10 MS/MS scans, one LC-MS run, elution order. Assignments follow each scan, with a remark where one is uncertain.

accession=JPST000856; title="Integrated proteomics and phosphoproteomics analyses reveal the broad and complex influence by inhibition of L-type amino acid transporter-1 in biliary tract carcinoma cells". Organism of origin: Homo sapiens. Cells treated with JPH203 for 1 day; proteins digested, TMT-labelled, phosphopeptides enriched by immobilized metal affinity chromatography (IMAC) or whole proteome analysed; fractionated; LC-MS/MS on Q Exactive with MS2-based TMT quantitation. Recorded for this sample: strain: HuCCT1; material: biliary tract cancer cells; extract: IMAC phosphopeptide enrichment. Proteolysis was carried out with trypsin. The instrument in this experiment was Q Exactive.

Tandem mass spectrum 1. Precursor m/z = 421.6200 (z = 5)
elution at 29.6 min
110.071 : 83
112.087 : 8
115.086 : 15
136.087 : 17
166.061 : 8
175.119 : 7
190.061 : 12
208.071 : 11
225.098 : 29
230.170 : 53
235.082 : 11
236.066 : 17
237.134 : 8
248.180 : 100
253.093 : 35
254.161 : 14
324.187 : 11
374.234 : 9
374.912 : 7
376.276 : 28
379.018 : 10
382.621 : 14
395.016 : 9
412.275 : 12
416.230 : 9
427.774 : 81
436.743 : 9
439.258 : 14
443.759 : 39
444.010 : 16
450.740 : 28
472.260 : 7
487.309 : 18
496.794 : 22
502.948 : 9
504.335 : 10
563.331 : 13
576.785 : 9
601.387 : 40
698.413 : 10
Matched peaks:
mz,ion
376.276,y1 +K[TMT6plex]
504.335,y2 +Q
601.387,y3 +P
427.774,y5++ +PR
563.331,y8++ +PSS
487.309,y2-NH3
576.785,b9-H3PO4++
110.071,H immonium
112.087,R-NH3 immonium
230.170,whole tag
Assignment: [TMT6plex]-DHS[Phospho]SSRPSSPRPQK[TMT6plex]
Match probability: 30%
Next best: [TMT6plex]-DHSSSRPSS[Phospho]PRPQK[TMT6plex] [25%]; [TMT6plex]-DHSS[Phospho]SRPSSPRPQK[TMT6plex] [15%]; [TMT6plex]-DHSSS[Phospho]RPSSPRPQK[TMT6plex] [15%]
The fragments leave the site open.

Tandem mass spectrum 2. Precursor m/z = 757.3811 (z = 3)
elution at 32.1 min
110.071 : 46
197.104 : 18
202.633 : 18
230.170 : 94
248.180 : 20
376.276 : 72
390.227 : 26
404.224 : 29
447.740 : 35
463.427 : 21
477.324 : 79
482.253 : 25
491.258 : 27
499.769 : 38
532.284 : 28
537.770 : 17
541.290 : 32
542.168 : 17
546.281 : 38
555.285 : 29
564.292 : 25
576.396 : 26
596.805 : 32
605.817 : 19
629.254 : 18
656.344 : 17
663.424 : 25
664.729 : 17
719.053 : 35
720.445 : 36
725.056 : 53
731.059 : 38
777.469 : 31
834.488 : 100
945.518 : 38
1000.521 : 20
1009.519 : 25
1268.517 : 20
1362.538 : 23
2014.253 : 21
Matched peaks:
mz,ion
376.276,y1 +K[TMT6plex]
477.324,y2 +T
576.396,y3 +V
663.424,y4 +S
720.445,y5 +G
777.469,y6 +G
834.488,y7 +G
945.518,y8-NH3
404.224,b6-H3PO4++
447.740,b7-H3PO4++
491.258,b8-H3PO4++
555.285,b9-H3PO4++
110.071,H immonium
230.170,whole tag
Assignment: [TMT6plex]-GRASS[Phospho]HSSQTQGGGSVTK[TMT6plex]
Match probability: 60%
Next best: [TMT6plex]-GRAS[Phospho]SHSSQTQGGGSVTK[TMT6plex] [30%]; [TMT6plex]-GRASSHS[Phospho]SQTQGGGSVTK[TMT6plex] [5%]
The fragments leave the site open.

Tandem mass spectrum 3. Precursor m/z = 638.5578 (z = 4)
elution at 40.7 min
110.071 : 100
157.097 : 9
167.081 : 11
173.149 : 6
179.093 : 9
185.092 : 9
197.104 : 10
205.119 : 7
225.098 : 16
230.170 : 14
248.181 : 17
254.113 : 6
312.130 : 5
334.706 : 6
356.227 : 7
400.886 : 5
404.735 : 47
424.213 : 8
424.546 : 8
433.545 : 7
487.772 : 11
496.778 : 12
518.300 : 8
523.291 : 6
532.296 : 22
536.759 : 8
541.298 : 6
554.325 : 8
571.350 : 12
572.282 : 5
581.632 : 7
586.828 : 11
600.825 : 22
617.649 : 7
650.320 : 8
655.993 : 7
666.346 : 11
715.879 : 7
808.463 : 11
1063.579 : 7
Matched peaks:
mz,ion
205.119,y2 +VS
571.350,b3 +[TMT6plex]-RGQ
334.706,b4++ +P
433.545,b10+++
554.325,b3-NH3
808.463,b6-H3PO4
404.735,b6-H3PO4++
496.778,b8-H3PO4++
536.759,b8-H2O++
1063.579,b9-H3PO4
532.296,b9-H3PO4++
572.282,b9-H2O++
600.825,b10-H3PO4++
666.346,b11-H3PO4++
715.879,b12-H3PO4++
157.097,internal PS-CO
167.081,internal PS-H2O
185.092,internal PS
197.104,internal SH-CO
225.098,internal SH
312.130,internal SHS
110.071,H immonium
230.170,whole tag
Assignment: [TMT6plex]-RGQPAS[Phospho]PSAHMVSHSHSPSVVS
Match probability: 90%
Monoisotopic mass: 2550.2002 Da

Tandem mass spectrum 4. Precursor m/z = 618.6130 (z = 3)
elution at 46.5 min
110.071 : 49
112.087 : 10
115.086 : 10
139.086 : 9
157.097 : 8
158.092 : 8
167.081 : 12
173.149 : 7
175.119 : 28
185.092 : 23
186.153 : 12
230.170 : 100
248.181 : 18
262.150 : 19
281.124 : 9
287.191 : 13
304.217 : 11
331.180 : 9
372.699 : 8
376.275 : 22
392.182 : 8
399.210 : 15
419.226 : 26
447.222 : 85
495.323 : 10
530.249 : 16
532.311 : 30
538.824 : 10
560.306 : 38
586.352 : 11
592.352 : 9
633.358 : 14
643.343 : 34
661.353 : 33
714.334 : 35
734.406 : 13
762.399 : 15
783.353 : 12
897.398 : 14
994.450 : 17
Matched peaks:
mz,ion
175.119,y1 +R
262.150,y2 +S
399.210,y3 +H
530.249,y4 +M
714.334,y6 +PS
287.191,b1 +[TMT6plex]-G
447.222,b2 +C[Carbamidomethyl]
560.306,b3 +L
661.353,b4 +T
762.399,b5 +T
158.092,y1-NH3
783.353,y7-H3PO4
392.182,y7-H3PO4++
897.398,y8-H3PO4
994.450,y9-H3PO4
643.343,b4-H2O
419.226,a2
532.311,a3
633.358,a4
734.406,a5
157.097,internal PS-CO
167.081,internal PS-H2O
185.092,internal PS
110.071,H immonium
112.087,R-NH3 immonium
230.170,whole tag
Assignment: [TMT6plex]-GC[Carbamidomethyl]LTTPNS[Phospho]PSMHSR
Match probability: 98%
Monoisotopic mass: 1852.8164 Da

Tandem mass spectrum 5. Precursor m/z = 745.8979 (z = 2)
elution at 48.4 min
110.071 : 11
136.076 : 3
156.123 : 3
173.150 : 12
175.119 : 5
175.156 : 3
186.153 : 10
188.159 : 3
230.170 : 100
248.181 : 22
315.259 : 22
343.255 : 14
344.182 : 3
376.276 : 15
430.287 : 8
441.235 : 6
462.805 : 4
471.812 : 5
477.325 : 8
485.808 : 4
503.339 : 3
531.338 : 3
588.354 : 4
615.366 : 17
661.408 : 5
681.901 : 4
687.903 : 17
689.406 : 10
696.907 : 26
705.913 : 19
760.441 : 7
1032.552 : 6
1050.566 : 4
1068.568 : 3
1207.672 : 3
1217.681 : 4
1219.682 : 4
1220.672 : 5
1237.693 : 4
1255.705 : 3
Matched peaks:
mz,ion
376.276,y1 +K[TMT6plex]
477.325,y2 +T
343.255,b1 +[TMT6plex]-I
430.287,b2 +S
531.338,b3 +T
588.354,b4 +G
689.406,b5 +T
760.441,b6 +A
1050.566,y9-H3PO4
315.259,a1
503.339,a3
661.408,a5
696.907,parent-H3PO4++
230.170,whole tag
Assignment: [TMT6plex]-ISTGTASS[Phospho]TK[TMT6plex]
Match probability: 60%
Next best: [TMT6plex]-ISTGTAS[Phospho]STK[TMT6plex] [35%]
The fragments leave the site open.

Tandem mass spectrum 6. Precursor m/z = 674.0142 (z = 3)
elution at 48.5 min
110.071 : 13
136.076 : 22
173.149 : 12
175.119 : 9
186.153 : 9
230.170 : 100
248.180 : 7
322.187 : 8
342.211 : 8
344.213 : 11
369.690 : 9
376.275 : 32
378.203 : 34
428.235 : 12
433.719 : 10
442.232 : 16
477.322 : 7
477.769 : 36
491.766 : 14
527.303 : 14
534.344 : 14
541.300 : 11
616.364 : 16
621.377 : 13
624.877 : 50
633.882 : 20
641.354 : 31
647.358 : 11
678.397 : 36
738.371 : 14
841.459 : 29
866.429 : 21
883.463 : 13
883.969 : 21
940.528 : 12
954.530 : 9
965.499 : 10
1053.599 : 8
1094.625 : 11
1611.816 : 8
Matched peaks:
mz,ion
376.275,y1 +K[TMT6plex]
477.322,y2 +T
534.344,y3 +G
621.377,y4 +S
678.397,y5 +G
841.459,y6 +Y
940.528,y7 +V
344.213,b1 +[TMT6plex]-N
378.203,b5-H3PO4++
883.463,b6-H3PO4
442.232,b6-H3PO4++
491.766,b7-H3PO4++
541.300,b8-H3PO4++
641.354,parent-H3PO4+++
136.076,Y immonium
230.170,whole tag
Assignment: [TMT6plex]-NAS[Phospho]RDQVVYGSGTK[TMT6plex]
Match probability: 99%
Monoisotopic mass: 2019.0192 Da

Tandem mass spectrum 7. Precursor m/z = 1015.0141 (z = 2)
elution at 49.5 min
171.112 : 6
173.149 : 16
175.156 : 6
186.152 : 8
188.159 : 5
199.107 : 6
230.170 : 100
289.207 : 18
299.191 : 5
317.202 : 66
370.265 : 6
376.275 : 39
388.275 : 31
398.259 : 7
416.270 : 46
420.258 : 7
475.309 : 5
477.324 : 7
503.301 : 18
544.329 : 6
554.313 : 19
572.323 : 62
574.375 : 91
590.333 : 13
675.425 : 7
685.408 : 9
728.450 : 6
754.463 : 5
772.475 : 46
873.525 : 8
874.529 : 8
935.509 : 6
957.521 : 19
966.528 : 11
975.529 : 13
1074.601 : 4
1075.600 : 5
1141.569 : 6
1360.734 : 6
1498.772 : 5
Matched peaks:
mz,ion
376.275,y1 +K[TMT6plex]
477.324,y2 +T
574.375,y3 +P
675.425,y4 +T
772.475,y5 +P
873.525,y6 +T
1074.601,y8 +SN
317.202,b1 +[TMT6plex]-S
416.270,b2 +V
503.301,b3 +S
590.333,b4 +S
754.463,y5-H2O
398.259,b2-H2O
572.323,b4-H2O
289.207,a1
388.275,a2
475.309,a3
171.112,internal TP-CO
199.107,internal TP
230.170,whole tag
874.529,y6 13C
1075.600,y8 13C
Assignment: [TMT6plex]-SVSSPT[Phospho]SSNTPTPTK[TMT6plex]
Match probability: 80%
Next best: [TMT6plex]-SVSS[Phospho]PTSSNTPTPTK[TMT6plex] [15%]
The fragments leave the site open.

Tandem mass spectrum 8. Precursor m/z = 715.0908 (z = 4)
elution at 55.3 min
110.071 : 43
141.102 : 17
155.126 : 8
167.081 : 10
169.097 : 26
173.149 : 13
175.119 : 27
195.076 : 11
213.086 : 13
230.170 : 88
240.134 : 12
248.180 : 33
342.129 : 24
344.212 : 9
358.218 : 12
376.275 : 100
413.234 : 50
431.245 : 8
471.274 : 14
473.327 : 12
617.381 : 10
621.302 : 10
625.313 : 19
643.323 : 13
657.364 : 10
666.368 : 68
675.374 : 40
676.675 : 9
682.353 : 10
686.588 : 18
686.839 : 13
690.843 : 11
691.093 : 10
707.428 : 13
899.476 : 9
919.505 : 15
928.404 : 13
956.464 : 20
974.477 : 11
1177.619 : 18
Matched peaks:
mz,ion
175.119,y1 +R
928.404,y7
358.218,b4++
899.476,b6-H3PO4
956.464,b14-H2O++
110.071,H immonium
230.170,whole tag
Assignment: [TMT6plex]-RTLDS[Phospho]DEERPRPAPPDWSHMR
Match probability: 45%
Next best: [TMT6plex]-RT[Phospho]LDSDEERPRPAPPDWSHMR [10%]
The fragments leave the site open.

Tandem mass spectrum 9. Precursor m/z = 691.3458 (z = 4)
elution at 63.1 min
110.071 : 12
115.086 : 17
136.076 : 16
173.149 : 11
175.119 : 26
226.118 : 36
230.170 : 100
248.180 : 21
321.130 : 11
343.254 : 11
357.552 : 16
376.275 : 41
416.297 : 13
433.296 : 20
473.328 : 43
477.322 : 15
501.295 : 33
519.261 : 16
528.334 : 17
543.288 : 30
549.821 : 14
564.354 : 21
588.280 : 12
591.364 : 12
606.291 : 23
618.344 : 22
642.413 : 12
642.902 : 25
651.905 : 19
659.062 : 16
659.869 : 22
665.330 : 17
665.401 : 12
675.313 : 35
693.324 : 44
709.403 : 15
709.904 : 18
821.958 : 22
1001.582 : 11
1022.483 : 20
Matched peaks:
mz,ion
175.119,y1 +R
543.288,y5
519.261,b3 +[TMT6plex]-DSS
606.291,b4 +S
693.324,b5 +S
1022.483,b8 +LTD
659.869,y10-H3PO4++
709.403,y11-H3PO4++
821.958,y13-H3PO4++
588.280,b4-H2O
675.313,b5-H2O
665.330,a5
136.076,Y immonium
230.170,whole tag
709.904,y11-H3PO4++ 13C
Assignment: [TMT6plex]-DSSSSLTDPQVSYVK[TMT6plex]S[Phospho]PAAER
Match probability: 70%
Next best: [TMT6plex]-DSSSSLTDPQVS[Phospho]YVK[TMT6plex]SPAAER [20%]
The fragments leave the site open.

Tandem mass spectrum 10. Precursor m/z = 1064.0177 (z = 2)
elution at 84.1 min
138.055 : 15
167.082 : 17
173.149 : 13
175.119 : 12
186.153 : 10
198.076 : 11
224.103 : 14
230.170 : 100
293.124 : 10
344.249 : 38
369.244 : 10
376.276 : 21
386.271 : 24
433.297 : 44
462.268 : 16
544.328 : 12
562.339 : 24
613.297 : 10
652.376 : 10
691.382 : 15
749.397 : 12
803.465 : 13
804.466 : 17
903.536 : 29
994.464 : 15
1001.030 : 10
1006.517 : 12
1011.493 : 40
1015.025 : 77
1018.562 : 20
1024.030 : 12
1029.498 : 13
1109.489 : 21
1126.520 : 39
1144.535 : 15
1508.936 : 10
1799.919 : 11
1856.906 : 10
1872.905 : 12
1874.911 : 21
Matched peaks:
mz,ion
376.276,y1 +K[TMT6plex]
433.297,y2 +G
562.339,y3 +E
691.382,y4 +E
804.466,y5 +L
903.536,y6 +V
1018.562,y7 +D
386.271,b1 +[TMT6plex]-R
544.328,y3-H2O
749.397,b4-H3PO4
1011.493,b6-H3PO4
1126.520,b7-H3PO4
613.297,b8-H3PO4++
652.376,a3
1015.025,parent-H3PO4++
230.170,whole tag
Assignment: [TMT6plex]-RMYS[Phospho]FDDVLEEGK[TMT6plex]
Match probability: 99%
Monoisotopic mass: 2126.0161 Da